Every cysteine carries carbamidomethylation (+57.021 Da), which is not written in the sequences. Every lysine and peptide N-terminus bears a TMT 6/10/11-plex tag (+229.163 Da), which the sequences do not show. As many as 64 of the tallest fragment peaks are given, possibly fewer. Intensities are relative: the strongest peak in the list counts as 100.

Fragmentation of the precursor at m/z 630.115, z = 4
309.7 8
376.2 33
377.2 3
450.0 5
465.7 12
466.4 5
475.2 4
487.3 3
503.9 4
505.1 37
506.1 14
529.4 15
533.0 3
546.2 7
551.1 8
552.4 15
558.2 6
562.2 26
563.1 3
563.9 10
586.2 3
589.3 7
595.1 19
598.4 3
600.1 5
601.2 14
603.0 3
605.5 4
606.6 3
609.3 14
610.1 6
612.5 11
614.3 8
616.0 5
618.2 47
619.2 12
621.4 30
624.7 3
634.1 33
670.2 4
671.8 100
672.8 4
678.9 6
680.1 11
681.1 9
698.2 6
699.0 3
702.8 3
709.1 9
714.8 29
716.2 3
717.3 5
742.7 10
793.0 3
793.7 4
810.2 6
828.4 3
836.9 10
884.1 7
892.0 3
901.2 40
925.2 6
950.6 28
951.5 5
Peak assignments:
- 376.2: y1
- 505.1: y2
- 618.2: y3
- 309.7: y3 2+
- 717.3: y4
- 465.7: b4 2+
- 563.9: b6 2+
- 614.3: b7 2+
- 678.9: b8 2+
- 742.7: b9 2+
- 836.9: b11 2+
- 901.2: b12 2+
- 950.6: b13 2+
- 487.3: y2-H2O
- 601.2: y3-NH3
- 377.2: y1 iso1
- 506.1: y2 iso1
- 619.2: y3 iso1
Call: DDKIPVTEQTSQVIEK
Probability: 99%
Mods: only the fixed ones; Calculated mass: 2516.4306 Da; Intensity explained: 39%; Source protein: Endoplasmic reticulum junction formation protein lunapark (Lnpk, Q7TQ95); Protein positions: 363-378; Precursor neutral mass: 2516.431 Da

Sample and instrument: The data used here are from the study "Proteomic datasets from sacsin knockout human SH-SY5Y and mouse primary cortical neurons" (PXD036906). The specimen is from Mus musculus. Lysates acetone precipitated, reduced, alkylated, trypsin digested, TMT labelled and mixed, high pH reversed-phase fractionated into 24 concatenated fractions; nanoLC C18 on Orbitrap Fusion Lumos in SPS-MS3 mode. Digestion: trypsin. The data were collected using CID fragmentation. Fragments were measured at unit resolution, so match them within 0.5 m/z.